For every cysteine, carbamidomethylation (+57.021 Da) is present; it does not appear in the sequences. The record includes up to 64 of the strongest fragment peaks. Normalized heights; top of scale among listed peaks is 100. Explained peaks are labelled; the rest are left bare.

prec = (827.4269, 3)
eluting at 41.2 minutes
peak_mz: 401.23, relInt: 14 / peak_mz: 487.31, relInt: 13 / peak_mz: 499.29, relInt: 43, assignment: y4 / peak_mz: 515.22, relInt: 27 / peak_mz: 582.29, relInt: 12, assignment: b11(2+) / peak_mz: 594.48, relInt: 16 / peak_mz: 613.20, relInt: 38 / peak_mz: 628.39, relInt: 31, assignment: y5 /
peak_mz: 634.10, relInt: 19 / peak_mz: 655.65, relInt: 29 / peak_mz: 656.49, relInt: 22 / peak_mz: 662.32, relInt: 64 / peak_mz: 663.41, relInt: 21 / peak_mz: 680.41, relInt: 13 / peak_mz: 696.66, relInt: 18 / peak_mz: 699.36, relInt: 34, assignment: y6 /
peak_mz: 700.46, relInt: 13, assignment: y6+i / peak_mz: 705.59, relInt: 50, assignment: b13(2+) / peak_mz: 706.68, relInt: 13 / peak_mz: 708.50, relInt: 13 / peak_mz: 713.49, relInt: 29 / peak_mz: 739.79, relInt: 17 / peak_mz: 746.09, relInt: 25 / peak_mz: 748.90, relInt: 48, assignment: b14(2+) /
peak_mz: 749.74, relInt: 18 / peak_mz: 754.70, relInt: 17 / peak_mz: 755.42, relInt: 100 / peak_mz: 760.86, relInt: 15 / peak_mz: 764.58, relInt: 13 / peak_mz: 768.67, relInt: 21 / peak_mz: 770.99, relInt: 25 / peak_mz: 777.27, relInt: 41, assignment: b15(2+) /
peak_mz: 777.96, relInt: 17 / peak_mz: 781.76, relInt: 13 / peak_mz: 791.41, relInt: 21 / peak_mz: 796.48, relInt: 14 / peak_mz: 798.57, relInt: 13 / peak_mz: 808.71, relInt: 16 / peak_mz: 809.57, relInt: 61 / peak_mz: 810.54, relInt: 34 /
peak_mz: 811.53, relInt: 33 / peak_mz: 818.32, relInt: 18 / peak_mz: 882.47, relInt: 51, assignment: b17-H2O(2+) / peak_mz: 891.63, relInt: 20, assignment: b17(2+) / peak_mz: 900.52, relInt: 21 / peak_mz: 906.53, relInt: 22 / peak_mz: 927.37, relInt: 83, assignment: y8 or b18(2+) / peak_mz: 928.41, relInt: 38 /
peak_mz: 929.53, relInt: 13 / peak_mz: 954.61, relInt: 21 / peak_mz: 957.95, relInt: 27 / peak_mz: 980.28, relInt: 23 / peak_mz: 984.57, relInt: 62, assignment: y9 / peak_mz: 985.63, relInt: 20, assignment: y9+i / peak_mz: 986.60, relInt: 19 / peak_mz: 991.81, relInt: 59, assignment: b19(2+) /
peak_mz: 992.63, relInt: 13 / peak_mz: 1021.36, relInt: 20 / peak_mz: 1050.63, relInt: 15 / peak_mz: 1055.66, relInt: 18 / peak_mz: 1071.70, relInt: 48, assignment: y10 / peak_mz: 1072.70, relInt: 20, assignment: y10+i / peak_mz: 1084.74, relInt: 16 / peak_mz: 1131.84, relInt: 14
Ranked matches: {"LLVDKGHTDIAFVSGPMAEPINR": 0.90}
Share of listed intensity explained: 36%; Bonds covered: 7 of 22; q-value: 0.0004

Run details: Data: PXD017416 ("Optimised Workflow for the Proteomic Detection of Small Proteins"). Source species: Bacillus subtilis subsp. subtilis str. 168. Enzymatic digestion was performed using trypsin. Fragmented by CID. Low-resolution MS/MS; allow 0.5 m/z on fragment masses.